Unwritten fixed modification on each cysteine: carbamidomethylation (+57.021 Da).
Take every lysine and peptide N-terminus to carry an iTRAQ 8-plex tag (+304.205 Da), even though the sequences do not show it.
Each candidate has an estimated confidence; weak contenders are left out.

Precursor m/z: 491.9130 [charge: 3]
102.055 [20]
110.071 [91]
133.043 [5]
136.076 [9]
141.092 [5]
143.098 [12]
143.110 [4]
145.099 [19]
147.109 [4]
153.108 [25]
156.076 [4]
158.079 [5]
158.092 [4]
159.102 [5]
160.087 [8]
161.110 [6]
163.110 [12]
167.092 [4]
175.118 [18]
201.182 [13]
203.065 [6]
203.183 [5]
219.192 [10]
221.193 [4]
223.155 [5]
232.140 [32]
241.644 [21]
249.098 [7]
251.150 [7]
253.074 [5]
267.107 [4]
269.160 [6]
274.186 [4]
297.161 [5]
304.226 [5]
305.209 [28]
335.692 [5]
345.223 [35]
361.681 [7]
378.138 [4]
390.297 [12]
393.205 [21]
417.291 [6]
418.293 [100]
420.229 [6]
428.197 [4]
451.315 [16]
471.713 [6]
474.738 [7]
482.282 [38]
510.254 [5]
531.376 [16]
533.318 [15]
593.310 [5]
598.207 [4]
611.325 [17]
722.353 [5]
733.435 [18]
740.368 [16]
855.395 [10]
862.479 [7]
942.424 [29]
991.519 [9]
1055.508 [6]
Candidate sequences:
#1 LDHDYAEGHL (prob. 0.99)
Elemental formula: C58[13C]7H96N17[15N]O21
Precursor error: -2.1 ppm
Matched intensity: 38%
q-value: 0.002
Observed mass: 1472.717 Da
Termini: one end was not made by the enzyme
Order taken from the database: E7-G8, H9-L10
Assigned peaks: y2 (269.16); b1 (418.29); b2 (533.32); b3++ (335.69); b4++ (393.21); b5++ (474.74); b6++ (510.25); y2-H2O (251.15); a1 (390.30); imm E (102.06); imm H (110.07); imm Y (136.08); intact tag (305.21)

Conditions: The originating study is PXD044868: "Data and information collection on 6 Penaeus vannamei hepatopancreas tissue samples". The sample was prepared from Penaeus vannamei. Sample conditions: material: hepatopancreas; treatment: white spot syndrome virus infection; time: 12 h post infection. The peptides come from proteins digested with trypsin. Acquisition instrument: Q Exactive HF.